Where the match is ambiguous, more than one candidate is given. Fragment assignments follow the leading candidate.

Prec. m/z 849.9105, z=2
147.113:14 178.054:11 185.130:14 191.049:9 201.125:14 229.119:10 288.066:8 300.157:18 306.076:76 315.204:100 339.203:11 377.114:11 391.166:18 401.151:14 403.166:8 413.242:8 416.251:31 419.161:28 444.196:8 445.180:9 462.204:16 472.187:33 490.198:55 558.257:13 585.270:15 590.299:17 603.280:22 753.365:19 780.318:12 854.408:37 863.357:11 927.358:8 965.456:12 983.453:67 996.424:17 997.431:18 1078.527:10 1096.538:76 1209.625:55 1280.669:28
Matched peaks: 147.11 y1 +K, 315.20 y3 +PA, 416.25 y4 +T, 590.30 y6 +CA, 753.37 y7 +Y, 854.41 y8 +T, 983.45 y9 +E, 1096.54 y10 +L, 1209.63 y11 +L, 1280.67 y12 +A, 191.05 b2 +SC, 306.08 b3 +D, 419.16 b4 +L, 490.20 b5 +A, 603.28 b6 +L, 201.13 y2-NH3, 1078.53 y10-H2O, 288.07 b3-H2O, 401.15 b4-H2O, 472.19 b5-H2O, 585.27 b6-H2O, 391.17 a4, 462.20 a5, 185.13 internal LA, 229.12 internal DL, 300.16 internal DLA, 403.17 internal CDLA, 413.24 internal DLAL
Possible peptides: {"SCDLALLETYCATPAK": "secure, 99%"}
Modifications: none
Chemical formula: C73H119N17O25S2
Precursor error: +3.5 ppm
Intensity explained: 85%
Bond coverage: 12 of 15
From protein: Insulin-like growth factor 2 (IGF2, P01344)
Species: Homo sapiens
Order not shown by the fragments: S1-C2, C11-A12, P14-A15

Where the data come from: The origin of the sample is Homo sapiens. Sample conditions: material: conditioned medium; extract: GFP-trap immunoprecipitation after DTBP cross-linking. enzyme=trypsin. Instrument: Q Exactive HF, HCD.